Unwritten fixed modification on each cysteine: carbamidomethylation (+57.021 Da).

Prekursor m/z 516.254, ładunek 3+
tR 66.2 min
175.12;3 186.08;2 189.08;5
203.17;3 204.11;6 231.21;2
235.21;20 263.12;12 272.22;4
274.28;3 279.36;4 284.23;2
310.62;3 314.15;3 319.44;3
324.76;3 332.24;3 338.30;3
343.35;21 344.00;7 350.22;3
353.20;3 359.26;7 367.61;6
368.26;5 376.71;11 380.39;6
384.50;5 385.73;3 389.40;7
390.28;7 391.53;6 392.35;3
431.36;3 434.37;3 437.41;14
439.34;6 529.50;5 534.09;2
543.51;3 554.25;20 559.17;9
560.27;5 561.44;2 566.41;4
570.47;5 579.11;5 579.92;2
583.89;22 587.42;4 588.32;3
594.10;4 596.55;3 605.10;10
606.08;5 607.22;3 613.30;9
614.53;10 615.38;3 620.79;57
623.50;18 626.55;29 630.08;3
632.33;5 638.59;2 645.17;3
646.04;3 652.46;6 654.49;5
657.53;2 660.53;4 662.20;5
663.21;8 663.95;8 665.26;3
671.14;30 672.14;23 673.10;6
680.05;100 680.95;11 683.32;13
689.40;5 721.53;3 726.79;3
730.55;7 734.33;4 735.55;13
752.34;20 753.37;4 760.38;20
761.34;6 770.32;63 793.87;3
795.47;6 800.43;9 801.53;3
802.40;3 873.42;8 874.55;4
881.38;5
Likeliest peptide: STLNHIEFNTADGK
Assignment confidence: 99%
Molecular formula: C66H103N19O24
Calculated monoisotopic mass: 1545.7423 Da
Cleavages seen: 7 of 13
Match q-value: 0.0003
Neutral mass: 1545.740 Da
Order taken from the database: S1-T2, N4-I6, N9-T10, A11-D12, G13-K14
Ion assignments:
- y12^2, 680.05
- y7, 752.34
- y11^2, 623.50
- y7^2, 376.71
- y6, 605.10
- y11-H2O^2 or b11^2, 614.53
- y4, 390.28
- y2, 204.11
- b7, 795.47
- y8, 881.38
- b2, 189.08
- y6 M+1, 606.08
- y7 M+1, 753.37

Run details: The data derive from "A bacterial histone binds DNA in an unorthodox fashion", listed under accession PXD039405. Recorded for this sample: organism: Bdellovibrio bacteriovorus; material: cells; extract: sucrose gradient top fraction (soluble cytosolic proteins); method: LTQ Orbitrap Velos, CID, 120 min stepped gradient. The digesting enzyme was trypsin. MS2 fragmentation method: CID. The fragment scans are low resolution (about ±0.5 m/z).